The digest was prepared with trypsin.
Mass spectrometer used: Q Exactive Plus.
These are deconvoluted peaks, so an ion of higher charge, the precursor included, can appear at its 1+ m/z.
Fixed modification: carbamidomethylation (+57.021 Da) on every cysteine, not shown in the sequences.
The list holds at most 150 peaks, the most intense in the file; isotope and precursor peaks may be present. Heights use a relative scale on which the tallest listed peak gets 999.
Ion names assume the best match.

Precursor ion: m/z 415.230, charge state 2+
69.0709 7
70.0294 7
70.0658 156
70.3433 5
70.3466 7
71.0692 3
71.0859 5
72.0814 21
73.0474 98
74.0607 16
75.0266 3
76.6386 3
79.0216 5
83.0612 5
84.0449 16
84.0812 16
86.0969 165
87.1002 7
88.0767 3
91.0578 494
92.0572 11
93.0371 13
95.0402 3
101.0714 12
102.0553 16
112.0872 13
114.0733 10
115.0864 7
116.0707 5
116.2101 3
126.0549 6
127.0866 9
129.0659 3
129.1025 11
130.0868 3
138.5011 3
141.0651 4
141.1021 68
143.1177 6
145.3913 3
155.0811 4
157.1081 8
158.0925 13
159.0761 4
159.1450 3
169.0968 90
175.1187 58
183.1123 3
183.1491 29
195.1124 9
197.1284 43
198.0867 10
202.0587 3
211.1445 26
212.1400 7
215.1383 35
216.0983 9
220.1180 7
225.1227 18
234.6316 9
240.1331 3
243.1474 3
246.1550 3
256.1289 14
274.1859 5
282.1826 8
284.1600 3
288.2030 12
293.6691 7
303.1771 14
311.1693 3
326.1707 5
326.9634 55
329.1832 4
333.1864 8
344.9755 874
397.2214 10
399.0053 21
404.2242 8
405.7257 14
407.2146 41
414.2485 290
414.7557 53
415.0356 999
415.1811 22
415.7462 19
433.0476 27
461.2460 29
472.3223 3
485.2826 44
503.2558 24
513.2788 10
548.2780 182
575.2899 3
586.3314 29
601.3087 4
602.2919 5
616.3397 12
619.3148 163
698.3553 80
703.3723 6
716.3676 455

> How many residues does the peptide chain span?
The peptide has 9 residues.

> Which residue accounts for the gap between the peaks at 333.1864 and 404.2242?
Gap 71.0378: alanine (A), residue mass 71.0371.

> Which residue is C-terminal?
Residue: arginine (R).

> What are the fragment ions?
175.1187	y1
246.1550	y2
333.1864	y3
404.2242	y4
461.2460	y5
548.2780	y6
619.3148	y7
716.3676	y8
211.1445	b2
282.1826	b3
157.1081	y1-H2O
158.0925	y1-NH3
601.3087	y7-H2O
602.2919	y7-NH3
698.3553	y8-H2O
183.1491	a2
198.0867	int ASG-H2O
216.0983	int ASG
256.1289	int PAS
70.0658	imm. P
86.0969	imm. L/I
112.0872	imm. R-NH3
71.0692	imm. P iso1
87.1002	imm. L/I iso1

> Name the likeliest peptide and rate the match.
IPASGASAR (prob. 0.99)

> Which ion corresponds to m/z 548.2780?
m/z 548.2780 is identified as y6, representing the last 6 residues (SGASAR), charge 1+.

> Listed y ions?
y1, y2, y3, y4, y5, y6, y7 and y8.

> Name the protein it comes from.
Glutamine synthetase (GUL26_03315, A0A2V3FAP7), residues 299 to 307 (shared; other genes: 3).